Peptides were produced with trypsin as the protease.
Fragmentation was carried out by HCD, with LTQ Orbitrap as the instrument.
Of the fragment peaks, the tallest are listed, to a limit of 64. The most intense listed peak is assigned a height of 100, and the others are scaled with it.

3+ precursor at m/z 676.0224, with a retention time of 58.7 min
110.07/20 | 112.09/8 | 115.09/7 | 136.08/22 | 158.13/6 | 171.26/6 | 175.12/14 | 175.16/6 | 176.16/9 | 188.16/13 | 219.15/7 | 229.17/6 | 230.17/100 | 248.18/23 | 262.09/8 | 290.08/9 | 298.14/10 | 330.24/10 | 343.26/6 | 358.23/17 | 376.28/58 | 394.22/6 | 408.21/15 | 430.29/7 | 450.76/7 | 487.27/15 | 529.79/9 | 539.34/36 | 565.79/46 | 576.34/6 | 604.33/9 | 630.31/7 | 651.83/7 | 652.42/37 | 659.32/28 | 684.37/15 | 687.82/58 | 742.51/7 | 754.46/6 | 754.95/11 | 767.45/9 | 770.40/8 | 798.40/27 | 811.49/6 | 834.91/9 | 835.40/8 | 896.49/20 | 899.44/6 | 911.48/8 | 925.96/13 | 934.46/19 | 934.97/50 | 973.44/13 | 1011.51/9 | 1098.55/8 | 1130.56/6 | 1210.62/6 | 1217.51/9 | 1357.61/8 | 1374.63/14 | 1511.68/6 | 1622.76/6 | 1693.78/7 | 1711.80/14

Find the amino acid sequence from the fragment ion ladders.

Precursor at m/z 676.0224 and 3+, hence neutral mass 2025.045 Da.

We read the y series from the C-terminus, starting from water plus a proton (19.018):
y1 376.28: +357.26 = K(+229.16)
y2 539.34: +163.06 = Y
y3 652.42: +113.08 = L/I
y4 767.45: +115.03 = D
y5 896.49: +129.04 = E
y6 1011.51: +115.02 = D
y7 1098.55: +87.04 = S
Subtract the last y ion from the whole peptide (MH+): 927.50 = residues left unassigned

b ions read from the N-terminal end; the starting point is a proton (1.007):
b1 358.23: +357.22 = Q with the terminal +229.16
b2 487.27: +129.04 = E
b4 659.32: +172.05 = maybe D + G; order not shown
b(n) 1130.56: +471.24 = residues left unassigned
b(n) 1374.63: +244.07 = maybe D + E, or M(+15.99) + P; order not shown
Between the last b ion and the whole peptide (MH+ - H2O): 633.41 = residues left unassigned

Across the two ladders, b 659.32 to the complement of y 1098.55: 269.19 = maybe L/I + R; order not shown

The steps fix [+229.1629]-QE[172.05 Da][269.19 Da]SDEDLYK[+229.1629], where a mass stands for residues that they leave open. Each L may be isoleucine.

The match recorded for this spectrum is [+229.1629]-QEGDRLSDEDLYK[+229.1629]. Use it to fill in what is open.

- GD: calculated 172.048, observed 172.05
- RL: calculated 269.185, observed 269.19
Its calculated mass is 2025.042 Da, and the precursor gives 2025.045.

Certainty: high
Annotated peaks:
- 112.09: R-NH3 immonium
- 136.08: Y immonium
- 230.17: whole tag
- 330.24: a1
- 358.23: b1
- 376.28: y1
- 408.21: b5^2
- 487.27: b2
- 539.34: y2
- 565.79: b8^2
- 630.31: b9^2
- 652.42: y3
- 659.32: b4
- 684.37: y9^2
- 687.82: b10^2
- 767.45: y4
- 770.40: y11^2
- 798.40: b5-NH3
- 834.91: y12^2
- 896.49: y5
- 911.48: b6-NH3
- 1011.51: y6
- 1098.55: y7
- 1130.56: b8
- 1357.61: b10-NH3
- 1374.63: b10